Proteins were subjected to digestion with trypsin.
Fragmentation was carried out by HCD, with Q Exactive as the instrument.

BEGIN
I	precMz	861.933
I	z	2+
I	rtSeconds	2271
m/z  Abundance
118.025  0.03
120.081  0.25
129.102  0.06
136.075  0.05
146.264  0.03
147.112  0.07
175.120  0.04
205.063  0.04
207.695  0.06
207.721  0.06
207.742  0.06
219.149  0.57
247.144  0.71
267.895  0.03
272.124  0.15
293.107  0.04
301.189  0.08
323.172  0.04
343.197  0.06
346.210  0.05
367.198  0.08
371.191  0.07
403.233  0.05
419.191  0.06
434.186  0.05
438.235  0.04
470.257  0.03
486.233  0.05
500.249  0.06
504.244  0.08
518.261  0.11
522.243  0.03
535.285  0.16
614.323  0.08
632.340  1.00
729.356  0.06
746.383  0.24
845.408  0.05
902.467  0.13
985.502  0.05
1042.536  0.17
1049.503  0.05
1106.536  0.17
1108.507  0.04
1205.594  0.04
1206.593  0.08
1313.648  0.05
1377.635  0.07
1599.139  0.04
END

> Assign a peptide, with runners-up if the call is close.
1. VFVGDVGM(+15.99)GVNPPAGYK (very strong)

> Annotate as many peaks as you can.
120.081 → F immonium
129.102 → y1-H2O
136.075 → Y immonium
147.112 → y1
205.063 → int. GM(+15.99)
219.149 → a2
247.144 → b2
272.124 → int. VGD
323.172 → int. PPAG
346.210 → b3
367.198 → y3
371.191 → int. VGDV
403.233 → b4
419.191 → int. FVGD
438.235 → y4
486.233 → int. PPAGY
500.249 → b5-H2O
518.261 → b5
535.285 → y5
632.340 → y6
729.356 → y7-NH3
746.383 → y7
902.467 → y9
985.502 → y10-CH4SO
1049.503 → y10
1106.536 → y11
1205.594 → y12
1313.648 → y14-CH4SO
1377.635 → y14